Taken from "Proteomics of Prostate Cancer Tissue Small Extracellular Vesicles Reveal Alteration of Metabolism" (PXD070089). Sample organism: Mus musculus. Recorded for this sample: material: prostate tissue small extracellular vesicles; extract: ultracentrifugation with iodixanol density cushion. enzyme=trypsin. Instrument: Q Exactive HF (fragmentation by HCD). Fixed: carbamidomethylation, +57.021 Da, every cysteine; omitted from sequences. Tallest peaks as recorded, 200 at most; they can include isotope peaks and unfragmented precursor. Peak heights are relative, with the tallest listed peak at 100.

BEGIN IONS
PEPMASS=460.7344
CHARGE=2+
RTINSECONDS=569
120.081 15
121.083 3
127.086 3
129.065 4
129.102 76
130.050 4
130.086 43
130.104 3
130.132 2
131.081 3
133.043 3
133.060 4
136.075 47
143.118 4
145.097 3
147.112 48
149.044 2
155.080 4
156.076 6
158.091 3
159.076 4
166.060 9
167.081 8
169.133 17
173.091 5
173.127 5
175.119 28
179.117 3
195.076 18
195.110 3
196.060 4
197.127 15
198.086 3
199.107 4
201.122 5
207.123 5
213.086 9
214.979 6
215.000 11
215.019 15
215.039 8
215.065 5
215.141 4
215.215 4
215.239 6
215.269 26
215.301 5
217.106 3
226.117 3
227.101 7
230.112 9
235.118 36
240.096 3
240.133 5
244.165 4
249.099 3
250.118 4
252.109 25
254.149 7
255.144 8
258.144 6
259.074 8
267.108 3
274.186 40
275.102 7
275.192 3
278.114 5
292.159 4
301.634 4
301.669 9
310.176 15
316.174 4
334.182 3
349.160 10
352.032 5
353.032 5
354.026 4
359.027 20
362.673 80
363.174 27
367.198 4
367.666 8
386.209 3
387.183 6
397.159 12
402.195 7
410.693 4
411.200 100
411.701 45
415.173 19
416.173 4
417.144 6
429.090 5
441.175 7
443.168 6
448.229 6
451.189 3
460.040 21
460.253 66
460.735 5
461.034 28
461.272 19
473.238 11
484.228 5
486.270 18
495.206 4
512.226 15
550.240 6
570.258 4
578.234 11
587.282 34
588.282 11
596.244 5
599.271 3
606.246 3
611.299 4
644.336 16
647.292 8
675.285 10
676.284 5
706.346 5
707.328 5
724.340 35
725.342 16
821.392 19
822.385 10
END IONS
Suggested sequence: VPHNYYK 0.99
Theoretical neutral mass: 919.4552 Da | Explained intensity: 48% | Bond coverage: 6 of 6 | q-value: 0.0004 | Protein: Mucin-2 (Fcgbpl1, E9PVG8) | Residues: 960-966 | Species: Mus musculus | Residues the ladder does not order: none
What each peak is:
* 147.112 = y1
* 310.176 = y2
* 473.238 = y3
* 587.282 = y4
* 724.340 = y5
* 362.673 = y5(2+)
* 821.392 = y6
* 411.200 = y6(2+)
* 197.127 = b2
* 448.229 = b4
* 129.102 = y1-18
* 130.086 = y1-17
* 570.258 = y4-17
* 179.117 = b2-18
* 316.174 = b3-18
* 169.133 = a2
* 460.735 = parent(2+)
* 349.160 = int. PHN
* 415.173 = int. HNY
* 441.175 = int. NYY
* 512.226 = int. PHNY
* 578.234 = int. HNYY
* 675.285 = int. PHNYY
* 136.075 = immonium Y
* 130.104 = y1-18 isotope
* 363.174 = y5(2+) isotope
* 411.701 = y6(2+) isotope
* 416.173 = int. HNY isotope
* 588.282 = y4 isotope
* 676.284 = int. PHNYY isotope
* 725.342 = y5 isotope